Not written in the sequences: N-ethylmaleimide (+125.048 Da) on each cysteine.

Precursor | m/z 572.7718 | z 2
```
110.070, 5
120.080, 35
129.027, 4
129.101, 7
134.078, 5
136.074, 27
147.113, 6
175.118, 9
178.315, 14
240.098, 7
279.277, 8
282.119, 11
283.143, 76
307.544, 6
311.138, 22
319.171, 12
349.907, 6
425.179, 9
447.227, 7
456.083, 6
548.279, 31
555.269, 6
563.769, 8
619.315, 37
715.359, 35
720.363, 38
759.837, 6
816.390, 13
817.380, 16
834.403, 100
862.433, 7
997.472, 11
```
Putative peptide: FYNTATQGSR
Confidence in the match: very high
Mods: none
Formula: C49H73N15O17
Theoretical neutral mass: 1143.5309 Da
Matched intensity: 77%
Cleavages seen: 8 of 9
Peak labels: 120.080 imm. F; 136.074 imm. Y; 175.118 y1; 283.143 a2; 311.138 b2; 319.171 y3; 425.179 b3; 447.227 y4; 548.279 y5; 563.769 precursor-H2O 2+; 619.315 y6; 720.363 y7; 816.390 y8-H2O; 817.380 y8-NH3; 834.403 y8; 997.472 y9

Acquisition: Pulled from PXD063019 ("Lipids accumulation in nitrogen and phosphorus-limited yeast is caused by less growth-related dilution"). The study's record names Yarrowia lipolytica and Rhodotorula toruloides. Sample details: strain: IFO0880; material: cells; method: label-free data-dependent acquisition, Orbitrap Fusion Lumos. Digestion enzyme: trypsin. The technique used to fragment the peptides was HCD.